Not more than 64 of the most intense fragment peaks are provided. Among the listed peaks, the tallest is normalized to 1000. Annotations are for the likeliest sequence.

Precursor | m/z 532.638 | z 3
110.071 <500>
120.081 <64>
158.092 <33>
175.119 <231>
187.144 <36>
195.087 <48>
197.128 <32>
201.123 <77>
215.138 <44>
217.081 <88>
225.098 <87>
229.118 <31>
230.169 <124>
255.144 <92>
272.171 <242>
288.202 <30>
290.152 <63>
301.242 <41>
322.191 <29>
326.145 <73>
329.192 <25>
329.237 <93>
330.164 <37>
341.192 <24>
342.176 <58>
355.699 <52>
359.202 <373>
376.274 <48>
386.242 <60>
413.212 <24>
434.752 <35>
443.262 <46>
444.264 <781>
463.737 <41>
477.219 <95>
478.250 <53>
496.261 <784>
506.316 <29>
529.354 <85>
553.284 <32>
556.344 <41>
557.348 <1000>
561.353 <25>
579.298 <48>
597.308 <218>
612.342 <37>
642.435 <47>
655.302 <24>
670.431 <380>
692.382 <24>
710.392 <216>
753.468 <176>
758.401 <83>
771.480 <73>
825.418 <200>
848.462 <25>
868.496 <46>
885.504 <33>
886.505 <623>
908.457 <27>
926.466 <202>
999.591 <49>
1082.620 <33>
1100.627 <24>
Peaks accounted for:
- y1, 175.119
- y2, 272.171
- y3, 359.202
- y4, 496.261
- y5, 597.308
- y6, 710.392
- y6²⁺, 355.699
- y7, 825.418
- y7²⁺, 413.212
- y8, 926.466
- y8²⁺, 463.737
- b1, 329.237
- b2, 444.264
- b3, 557.348
- b4, 670.431
- b5, 771.480
- b6, 886.505
- b7, 999.591
- b8, 1100.627
- y1-NH3, 158.092
- y2-NH3, 255.144
- y3-H2O, 341.192
- y3-NH3, 342.176
- y4-H2O, 478.250
- y5-H2O, 579.298
- y5-H2O²⁺, 290.152
- y6-H2O, 692.382
- y8-H2O, 908.457
- b5-H2O, 753.468
- b6-H2O, 868.496
- b8-H2O, 1082.620
- a1, 301.242
- a3, 529.354
- a4, 642.435
- internal-LT-CO, 187.144
- internal-LT-H2O, 197.128
- internal-DL-CO, 201.123
- internal-LT, 215.138
- internal-TD, 217.081
- internal-HS, 225.098
- internal-DL, 229.118
- internal-THS, 326.145
- internal-LTD, 330.164
- immonium H, 110.071
- whole tag, 230.169
First choice: (tmt)-VDLLTDITHSPR 0.99
Molecular formula: C67[13C]4H119N18[15N]O22; Matched intensity: 90%; Bonds covered: 11 of 11; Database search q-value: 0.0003; Protein match: CCR4-NOT transcription complex subunit 1 (NEMVEDRAFT_v1g90783, A7RRG5); Taxon: Nematostella vectensis; Neutral mass: 1594.892 Da; Residues the ladder does not order: none

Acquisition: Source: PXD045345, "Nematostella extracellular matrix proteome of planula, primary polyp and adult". Sample from Nematostella vectensis. The sample: material: decellularized mesoglea (extracellular matrix). Digestion of the proteins employed trypsin. Which instrument? Q Exactive.